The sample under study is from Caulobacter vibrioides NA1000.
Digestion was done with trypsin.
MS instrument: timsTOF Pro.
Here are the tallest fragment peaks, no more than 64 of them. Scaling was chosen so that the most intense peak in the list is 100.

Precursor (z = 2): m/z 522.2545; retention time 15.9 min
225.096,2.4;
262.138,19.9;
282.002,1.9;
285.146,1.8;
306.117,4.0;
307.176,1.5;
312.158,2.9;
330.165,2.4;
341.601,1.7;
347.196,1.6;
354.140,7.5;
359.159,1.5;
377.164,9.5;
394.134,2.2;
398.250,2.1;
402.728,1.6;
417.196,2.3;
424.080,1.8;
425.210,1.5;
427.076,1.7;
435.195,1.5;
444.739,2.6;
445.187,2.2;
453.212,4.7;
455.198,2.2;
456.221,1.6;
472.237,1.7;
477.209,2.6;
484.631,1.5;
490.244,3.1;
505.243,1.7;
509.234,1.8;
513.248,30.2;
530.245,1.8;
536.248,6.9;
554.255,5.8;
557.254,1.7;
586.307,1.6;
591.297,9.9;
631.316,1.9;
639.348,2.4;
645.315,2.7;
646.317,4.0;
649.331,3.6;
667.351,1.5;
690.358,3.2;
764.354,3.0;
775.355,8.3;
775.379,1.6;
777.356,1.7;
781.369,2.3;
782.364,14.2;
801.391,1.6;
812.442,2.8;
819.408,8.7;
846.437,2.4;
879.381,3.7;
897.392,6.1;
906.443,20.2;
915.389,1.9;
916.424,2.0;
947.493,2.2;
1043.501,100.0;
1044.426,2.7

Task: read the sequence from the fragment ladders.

Since the precursor at m/z 522.2545 has charge 2+, its neutral mass is 1042.494 Da.

y ions in order from the C-terminus, measured from water plus a proton (19.018):
y2 262.138: +243.120 = a mass that would fit D + K, or G + W, or R + S
y3 377.164: +115.026 = D
y4 490.244: +113.080 = L/I
y5 591.297: +101.053 = T
y6 690.358: +99.061 = V
y7 819.408: +129.050 = E
y8 906.443: +87.035 = S
From the last y ion to the intact peptide (MH+): 137.06 = H

Stepping through the b ions from the N-terminus, beginning from a proton (1.007):
b2 225.096: +224.089 = a mass that would fit H + S
b3 354.140: +129.044 = E
b4 453.212: +99.072 = V
b5 554.255: +101.043 = T
b6 667.351: +113.096 = L/I
b7 782.364: +115.013 = D
b8 897.392: +115.028 = D
The whole peptide (MH+ - H2O) lies 128.10 above the last b ion, matching K

HSEVTLDDK matches; calculated mass 1042.493 Da. These steps cannot tell L from I.

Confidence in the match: 99%
Peak assignments:
mz,ion
225.10,b2+
262.14,y2+
330.17,internal EVT
354.14,b3+
359.16,y3-H2O+
377.16,y3+
417.20,internal SEVT
425.21,a4+
435.20,b4-H2O+
453.21,b4+
472.24,y4-H2O+
490.24,y4+
513.25,precursor-H2O++
536.25,b5-H2O+
554.26,b5+
591.30,y5+
639.35,a6+
649.33,b6-H2O+
667.35,b6+
690.36,y6+
764.35,b7-H2O+
782.36,b7+
801.39,y7-H2O+
819.41,y7+
879.38,b8-H2O+
897.39,b8+
906.44,y8+
1043.50,precursor+